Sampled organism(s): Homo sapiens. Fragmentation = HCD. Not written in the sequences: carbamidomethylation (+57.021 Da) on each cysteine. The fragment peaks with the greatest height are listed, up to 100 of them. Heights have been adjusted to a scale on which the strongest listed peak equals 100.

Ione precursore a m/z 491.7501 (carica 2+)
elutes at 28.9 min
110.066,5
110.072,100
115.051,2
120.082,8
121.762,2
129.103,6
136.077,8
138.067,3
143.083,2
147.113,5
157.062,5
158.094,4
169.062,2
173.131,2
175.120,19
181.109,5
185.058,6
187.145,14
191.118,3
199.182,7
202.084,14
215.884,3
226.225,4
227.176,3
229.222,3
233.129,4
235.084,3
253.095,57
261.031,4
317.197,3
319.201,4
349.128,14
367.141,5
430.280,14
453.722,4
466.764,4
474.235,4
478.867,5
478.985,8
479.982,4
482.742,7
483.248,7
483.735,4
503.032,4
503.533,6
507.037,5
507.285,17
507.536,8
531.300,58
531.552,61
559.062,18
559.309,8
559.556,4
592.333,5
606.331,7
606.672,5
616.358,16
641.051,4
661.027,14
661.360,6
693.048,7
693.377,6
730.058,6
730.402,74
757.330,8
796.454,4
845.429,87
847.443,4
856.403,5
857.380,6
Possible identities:
* HDNWLAAR (0.99)
Modified residues: none
Molecular formula: C43H63N15O12
Calculated mass: 981.4781 Da
Bond coverage: 6 of 7
Precursor neutral mass: 981.486 Da
Peak labels: 110.07 = Imm-H, 143.08 = internal-AA, 158.09 = y1-NH3, 175.12 = y1, 235.08 = b2-H2O, 253.10 = b2, 317.20 = y3, 349.13 = b3-H2O, 367.14 = b3, 430.28 = y4, 482.74 = parent-H2O 2+, 483.25 = parent-H2O 2+ iso1, 616.36 = y5, 730.40 = y6, 845.43 = y7